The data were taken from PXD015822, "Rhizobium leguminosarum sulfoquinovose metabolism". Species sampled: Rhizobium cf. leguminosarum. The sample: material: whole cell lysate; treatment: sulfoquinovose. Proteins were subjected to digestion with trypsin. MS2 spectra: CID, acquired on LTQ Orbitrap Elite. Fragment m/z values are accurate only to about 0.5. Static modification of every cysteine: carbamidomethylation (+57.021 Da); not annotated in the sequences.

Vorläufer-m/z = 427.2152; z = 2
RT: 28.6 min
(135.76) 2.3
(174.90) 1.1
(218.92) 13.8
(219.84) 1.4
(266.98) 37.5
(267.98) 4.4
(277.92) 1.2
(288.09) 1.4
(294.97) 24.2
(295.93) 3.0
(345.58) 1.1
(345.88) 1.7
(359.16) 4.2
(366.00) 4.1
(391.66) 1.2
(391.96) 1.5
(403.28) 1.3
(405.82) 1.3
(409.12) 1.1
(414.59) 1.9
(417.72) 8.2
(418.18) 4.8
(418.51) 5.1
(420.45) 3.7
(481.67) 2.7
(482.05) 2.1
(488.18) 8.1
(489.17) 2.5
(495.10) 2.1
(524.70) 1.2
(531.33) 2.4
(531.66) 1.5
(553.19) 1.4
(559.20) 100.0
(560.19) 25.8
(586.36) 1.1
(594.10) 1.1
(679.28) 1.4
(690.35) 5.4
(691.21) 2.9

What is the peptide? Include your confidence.
YMAEALR
P(correct): 0.99

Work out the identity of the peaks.
y5 at 559.20; a2 at 266.98; y5 13C at 560.19; b2 at 294.97; y4 at 488.18; y6 at 690.35; precursor-H2O++ at 418.18; y3 at 359.16; b3 at 366.00; y6 13C at 691.21; y4 13C at 489.17; b4 at 495.10

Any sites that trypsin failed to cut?
No site was missed.

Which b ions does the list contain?
b2, b3 and b4.

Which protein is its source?
3-phosphoshikimate 1-carboxyvinyltransferase (GUK36_42035, A0A6P0DVT6, Rhizobium leguminosarum), residues 56 to 62; the same sequence is also encoded elsewhere (other genes: 2).

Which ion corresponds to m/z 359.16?
m/z 359.16 represents y3, namely the last 3 residues (ALR), charge 1+.